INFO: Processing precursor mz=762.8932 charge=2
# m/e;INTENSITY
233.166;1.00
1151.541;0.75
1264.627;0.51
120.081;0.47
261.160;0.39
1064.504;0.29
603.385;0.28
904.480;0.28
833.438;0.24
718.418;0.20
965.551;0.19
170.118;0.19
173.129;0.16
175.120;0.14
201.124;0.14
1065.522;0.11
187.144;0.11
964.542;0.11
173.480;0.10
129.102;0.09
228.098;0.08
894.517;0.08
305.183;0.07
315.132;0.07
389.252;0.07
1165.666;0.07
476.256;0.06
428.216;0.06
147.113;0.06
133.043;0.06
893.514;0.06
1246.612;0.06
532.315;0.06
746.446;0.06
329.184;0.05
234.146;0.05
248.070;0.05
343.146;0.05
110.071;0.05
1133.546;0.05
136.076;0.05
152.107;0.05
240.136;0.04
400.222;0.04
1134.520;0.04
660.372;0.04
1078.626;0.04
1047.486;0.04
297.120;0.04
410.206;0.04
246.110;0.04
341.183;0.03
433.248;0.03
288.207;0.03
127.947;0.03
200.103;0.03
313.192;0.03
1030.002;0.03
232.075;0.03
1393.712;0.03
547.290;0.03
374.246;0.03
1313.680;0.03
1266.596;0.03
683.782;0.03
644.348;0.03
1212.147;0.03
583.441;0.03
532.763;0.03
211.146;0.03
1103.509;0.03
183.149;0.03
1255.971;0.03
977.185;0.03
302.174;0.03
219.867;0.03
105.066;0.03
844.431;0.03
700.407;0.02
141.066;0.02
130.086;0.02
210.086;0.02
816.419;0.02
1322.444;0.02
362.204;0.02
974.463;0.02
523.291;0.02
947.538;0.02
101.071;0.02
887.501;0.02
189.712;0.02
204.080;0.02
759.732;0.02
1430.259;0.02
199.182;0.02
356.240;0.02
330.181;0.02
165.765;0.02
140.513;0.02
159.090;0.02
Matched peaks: 175.120 is y1 +R | 288.207 is y2 +L | 389.252 is y3 +T | 603.385 is y4 +K(hib) | 718.418 is y5 +D | 833.438 is y6 +D | 904.480 is y7 +A | 1064.504 is y8 +C(cam) | 532.763 is y8 2+ | 1151.541 is y9 +S | 1264.627 is y10 +L | 261.160 is b2 +FI | 374.246 is b3 +L | 700.407 is y5-H2O | 816.419 is y6-NH3 | 1047.486 is y8-NH3 | 1133.546 is y9-H2O | 1134.520 is y9-NH3 | 1246.612 is y10-H2O | 356.240 is b3-H2O | 233.166 is a2 | 173.129 is internal LS-CO | 201.124 is internal LS | 204.080 is internal C(cam)A-CO | 232.075 is internal C(cam)A | 248.070 is internal SC(cam) | 120.081 is imm F | 133.043 is imm C(cam)
Candidate peptides:
#1 FILSC(cam)ADDK(hib)TLR (fairly high)
Formula: C66H109N17O22S; Protein: Platelet-activating factor acetylhydrolase IB subunit beta (Pafah1b1, P63005); Protein's organism: Mus musculus

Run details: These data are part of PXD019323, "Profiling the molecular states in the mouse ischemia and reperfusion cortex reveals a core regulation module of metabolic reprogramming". Sample source (organism): Mus musculus. Proteolytic enzyme: trypsin. Fragmentation: HCD; instrument: Q Exactive Plus.